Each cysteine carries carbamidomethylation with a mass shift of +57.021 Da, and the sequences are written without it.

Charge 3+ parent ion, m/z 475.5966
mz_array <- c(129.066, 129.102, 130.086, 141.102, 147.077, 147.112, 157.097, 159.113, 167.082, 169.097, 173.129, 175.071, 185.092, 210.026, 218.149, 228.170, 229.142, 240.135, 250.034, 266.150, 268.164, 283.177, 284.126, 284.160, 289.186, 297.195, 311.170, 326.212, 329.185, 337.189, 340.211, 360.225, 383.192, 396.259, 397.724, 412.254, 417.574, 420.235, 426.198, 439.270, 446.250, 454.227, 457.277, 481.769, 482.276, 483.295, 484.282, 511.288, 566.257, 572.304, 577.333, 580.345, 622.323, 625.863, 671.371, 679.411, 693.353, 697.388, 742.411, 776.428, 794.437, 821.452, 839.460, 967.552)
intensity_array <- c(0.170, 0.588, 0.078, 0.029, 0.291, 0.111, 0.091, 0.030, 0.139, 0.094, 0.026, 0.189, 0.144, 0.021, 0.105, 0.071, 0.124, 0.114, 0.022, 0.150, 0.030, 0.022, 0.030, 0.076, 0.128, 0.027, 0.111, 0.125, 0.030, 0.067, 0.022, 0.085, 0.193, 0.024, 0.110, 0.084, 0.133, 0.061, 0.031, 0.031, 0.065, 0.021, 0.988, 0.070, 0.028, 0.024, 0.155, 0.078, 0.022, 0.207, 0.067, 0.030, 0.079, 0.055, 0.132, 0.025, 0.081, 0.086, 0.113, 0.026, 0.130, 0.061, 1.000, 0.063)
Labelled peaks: 129.102 y1-H2O; 130.086 y1-NH3; 141.102 int(PA-CO); 147.077 a2; 147.112 y1; 157.097 int(SP-CO); 167.082 int(SP-H2O); 169.097 int(PA); 175.071 b2; 185.092 int(SP); 218.149 y2; 228.170 int(VK); 229.142 y5++; 240.135 int(PAA); 266.150 int(PSV-H2O); 268.164 int(PAV); 284.126 int(DPA); 284.160 int(PSV); 289.186 y3; 311.170 int(PAAA); 360.225 y4; 383.192 int(PAVD); 396.259 int(VKPA); 412.254 int(PSVK); 417.574 y13+++; 420.235 y9++; 457.277 y5; 484.282 y10++; 572.304 y6; 577.333 y12++; 580.345 int(PSVKPA); 625.863 y13++; 671.371 y7; 742.411 y8; 821.452 y9-H2O; 839.460 y9; 967.552 y10
Call: SSPSVKPAVDPAAAK (prob. 99%)
Modified residues: none; Formula: C62H105N17O21; Theoretical neutral mass: 1423.7671 Da; Mass error: +0.6 ppm; Species: Homo sapiens; Observed mass: 1423.768 Da

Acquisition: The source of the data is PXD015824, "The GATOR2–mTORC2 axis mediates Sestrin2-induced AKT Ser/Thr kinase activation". Source species: Homo sapiens. Enzymatic digestion was performed using trypsin. The peptide ions were fragmented by HCD; the mass spectrometer was Orbitrap Fusion.